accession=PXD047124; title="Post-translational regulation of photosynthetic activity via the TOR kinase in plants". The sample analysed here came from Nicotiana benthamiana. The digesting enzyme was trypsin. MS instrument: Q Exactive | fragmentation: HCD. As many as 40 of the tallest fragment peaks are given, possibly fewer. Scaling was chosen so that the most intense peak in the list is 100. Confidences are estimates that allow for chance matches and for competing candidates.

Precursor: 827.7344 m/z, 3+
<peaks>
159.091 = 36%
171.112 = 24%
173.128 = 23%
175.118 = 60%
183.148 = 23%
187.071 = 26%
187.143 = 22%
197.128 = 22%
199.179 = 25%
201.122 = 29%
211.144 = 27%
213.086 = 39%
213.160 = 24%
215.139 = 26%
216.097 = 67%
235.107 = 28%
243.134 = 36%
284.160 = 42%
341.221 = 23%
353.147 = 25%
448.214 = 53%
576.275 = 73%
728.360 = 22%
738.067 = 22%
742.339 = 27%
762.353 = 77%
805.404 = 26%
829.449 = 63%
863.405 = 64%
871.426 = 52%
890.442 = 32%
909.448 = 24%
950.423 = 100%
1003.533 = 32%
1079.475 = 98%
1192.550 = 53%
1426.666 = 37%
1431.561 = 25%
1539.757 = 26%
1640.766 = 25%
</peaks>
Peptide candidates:
* TNPDGTVGVTISFLESTWQSADR (confident)
Modifications: none
Molecular formula: C107H165N29O39
Calculated monoisotopic mass: 2480.1819 Da
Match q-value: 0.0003
Measured neutral mass: 2480.181 Da
Peak labels: 175.118: y1; 448.214: y4; 576.275: y5; 762.353: y6; 863.405: y7; 950.423: y8; 1079.475: y9; 1192.550: y10; 1426.666: y12; 1539.757: y13; 1640.766: y14; 216.097: b2; 742.339: b8; 890.442: y16-NH3 2+; 173.128: int TV-CO; 187.071: int AD; 187.143: int TI-CO; 197.128: int TI-H2O; 201.122: int TV; 213.086: int PD; 215.139: int TI; 235.107: int SF; 243.134: int LE; 159.091: Imm-W